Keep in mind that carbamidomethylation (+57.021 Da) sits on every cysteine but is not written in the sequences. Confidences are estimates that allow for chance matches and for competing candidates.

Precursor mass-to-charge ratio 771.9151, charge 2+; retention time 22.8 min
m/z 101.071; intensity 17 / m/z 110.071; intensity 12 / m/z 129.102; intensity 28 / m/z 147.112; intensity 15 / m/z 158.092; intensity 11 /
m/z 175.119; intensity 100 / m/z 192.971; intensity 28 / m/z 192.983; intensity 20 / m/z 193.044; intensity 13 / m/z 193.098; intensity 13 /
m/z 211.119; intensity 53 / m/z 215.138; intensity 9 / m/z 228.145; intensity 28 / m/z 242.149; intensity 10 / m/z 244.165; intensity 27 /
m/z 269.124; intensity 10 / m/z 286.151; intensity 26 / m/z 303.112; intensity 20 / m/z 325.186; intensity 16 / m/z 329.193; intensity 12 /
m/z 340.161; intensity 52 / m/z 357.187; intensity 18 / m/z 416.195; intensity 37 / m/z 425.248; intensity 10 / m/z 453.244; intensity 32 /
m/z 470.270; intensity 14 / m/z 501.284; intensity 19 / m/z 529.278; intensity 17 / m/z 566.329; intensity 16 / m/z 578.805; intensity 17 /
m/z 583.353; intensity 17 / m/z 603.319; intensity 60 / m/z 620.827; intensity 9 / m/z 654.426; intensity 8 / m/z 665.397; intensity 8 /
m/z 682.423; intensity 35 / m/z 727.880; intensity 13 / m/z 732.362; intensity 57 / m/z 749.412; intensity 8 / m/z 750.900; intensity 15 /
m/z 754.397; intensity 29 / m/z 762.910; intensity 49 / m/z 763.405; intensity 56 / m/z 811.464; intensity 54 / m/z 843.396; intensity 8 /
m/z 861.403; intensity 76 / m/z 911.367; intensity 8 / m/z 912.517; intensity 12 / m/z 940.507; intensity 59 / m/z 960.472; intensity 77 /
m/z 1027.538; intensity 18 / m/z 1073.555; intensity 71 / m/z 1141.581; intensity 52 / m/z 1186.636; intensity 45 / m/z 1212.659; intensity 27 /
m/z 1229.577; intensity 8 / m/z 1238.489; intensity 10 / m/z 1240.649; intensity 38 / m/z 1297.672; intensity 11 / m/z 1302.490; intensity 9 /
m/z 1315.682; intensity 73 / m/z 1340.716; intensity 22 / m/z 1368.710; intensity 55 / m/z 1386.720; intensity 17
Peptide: AREILVEESNVQR
Match confidence: 99%
Close rivals: none in contention
Mods: none
Chemical formula: C64H111N21O23
Mass error: -0.3 ppm
Explained intensity: 77%
Cleavages seen: 11 of 12
From protein: Serine/threonine-protein phosphatase 4 catalytic subunit (PPP4C, P60510)
Organism: Homo sapiens
Neutral mass: 1541.816 Da
Residues whose order the peaks leave open: A1-R2
Peak assignments:
175.119,y1+
603.319,y5+
732.362,y6+
861.403,y7+
960.472,y8+
1073.555,y9+
1186.636,y10+
1315.682,y11+
228.145,b2+
357.187,b3+
470.270,b4+
583.353,b5+
682.423,b6+
811.464,b7+
940.507,b8+
1027.538,b9+
1141.581,b10+
1240.649,b11+
620.827,b11++
1368.710,b12+
158.092,y1-NH3+
286.151,y2-NH3+
843.396,y7-H2O+
1297.672,y11-H2O+
727.880,y12-NH3++
211.119,b2-NH3+
340.161,b3-NH3+
453.244,b4-NH3+
566.329,b5-NH3+
665.397,b6-NH3+
329.193,a3+
654.426,a6+
912.517,a8+
1212.659,a11+
1340.716,a12+
762.910,precursor-H2O++
763.405,precursor-NH3++
101.071,immonium Q

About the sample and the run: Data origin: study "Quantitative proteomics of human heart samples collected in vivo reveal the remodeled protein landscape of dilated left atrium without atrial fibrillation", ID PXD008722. The analysed material came from Homo sapiens. Recorded for this sample: material: right atrium biopsy; clinical group: mitral valve regurgitation; fraction: 3. The proteins underwent trypsin digestion. The spectra come from Q Exactive, and fragmentation was by HCD.